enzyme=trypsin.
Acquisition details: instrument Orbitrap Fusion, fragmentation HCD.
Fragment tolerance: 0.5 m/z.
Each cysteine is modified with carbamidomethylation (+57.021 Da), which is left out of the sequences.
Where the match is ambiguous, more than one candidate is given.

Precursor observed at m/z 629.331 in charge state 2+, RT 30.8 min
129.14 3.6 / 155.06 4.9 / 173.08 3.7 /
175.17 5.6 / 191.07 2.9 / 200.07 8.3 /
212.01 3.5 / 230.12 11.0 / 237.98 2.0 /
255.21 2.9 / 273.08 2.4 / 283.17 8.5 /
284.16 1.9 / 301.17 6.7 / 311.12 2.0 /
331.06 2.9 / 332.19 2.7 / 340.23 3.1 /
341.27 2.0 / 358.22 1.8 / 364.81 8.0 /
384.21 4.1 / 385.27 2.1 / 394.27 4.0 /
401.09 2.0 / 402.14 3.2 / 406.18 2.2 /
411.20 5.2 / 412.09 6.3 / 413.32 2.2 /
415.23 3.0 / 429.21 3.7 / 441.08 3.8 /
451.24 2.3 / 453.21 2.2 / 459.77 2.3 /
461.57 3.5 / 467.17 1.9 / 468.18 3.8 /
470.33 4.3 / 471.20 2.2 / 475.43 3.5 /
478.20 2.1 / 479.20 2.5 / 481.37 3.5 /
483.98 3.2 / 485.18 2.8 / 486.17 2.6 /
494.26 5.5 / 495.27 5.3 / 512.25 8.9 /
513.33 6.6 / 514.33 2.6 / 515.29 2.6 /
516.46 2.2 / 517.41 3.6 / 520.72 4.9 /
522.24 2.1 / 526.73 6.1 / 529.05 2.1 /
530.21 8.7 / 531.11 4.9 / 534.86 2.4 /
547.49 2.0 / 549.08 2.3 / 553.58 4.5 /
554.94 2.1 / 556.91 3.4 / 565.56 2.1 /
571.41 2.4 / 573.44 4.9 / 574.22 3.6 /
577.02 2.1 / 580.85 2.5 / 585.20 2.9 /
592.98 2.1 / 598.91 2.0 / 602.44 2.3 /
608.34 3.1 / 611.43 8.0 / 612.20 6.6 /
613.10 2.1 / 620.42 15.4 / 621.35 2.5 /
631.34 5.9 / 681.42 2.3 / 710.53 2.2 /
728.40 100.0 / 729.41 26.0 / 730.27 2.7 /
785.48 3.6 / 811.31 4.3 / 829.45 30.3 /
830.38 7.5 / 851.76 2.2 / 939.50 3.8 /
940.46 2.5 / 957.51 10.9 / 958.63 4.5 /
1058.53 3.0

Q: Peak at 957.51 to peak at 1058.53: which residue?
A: A residue mass of 101.05, that of threonine (T), matches the observed gap of 101.02.

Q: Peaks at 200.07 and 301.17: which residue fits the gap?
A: The gap comes to 101.10. The residue that fits is threonine (T), residue mass 101.05.

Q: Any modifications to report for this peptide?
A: Negative.

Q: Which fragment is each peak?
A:
m/z 129.14: b2
m/z 175.17: y1
m/z 200.07: b3
m/z 283.17: b4-H2O
m/z 301.17: b4
m/z 411.20: b5-H2O
m/z 412.09: b5-NH3
m/z 429.21: b5
m/z 512.25: b6-H2O
m/z 517.41: y5
m/z 530.21: b6
m/z 620.42: prec-H2O++
m/z 631.34: y7
m/z 728.40: y8
m/z 729.41: y8 M+1
m/z 829.45: y9
m/z 830.38: y9 M+1
m/z 939.50: y10-H2O
m/z 957.51: y10
m/z 958.63: y10 M+1
m/z 1058.53: y11

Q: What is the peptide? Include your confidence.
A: AGATQTPGGTGALR
Confidence: 0.99

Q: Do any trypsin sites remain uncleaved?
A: No missed cleavages.

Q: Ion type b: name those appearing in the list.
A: b2, b3, b4, b5 and b6.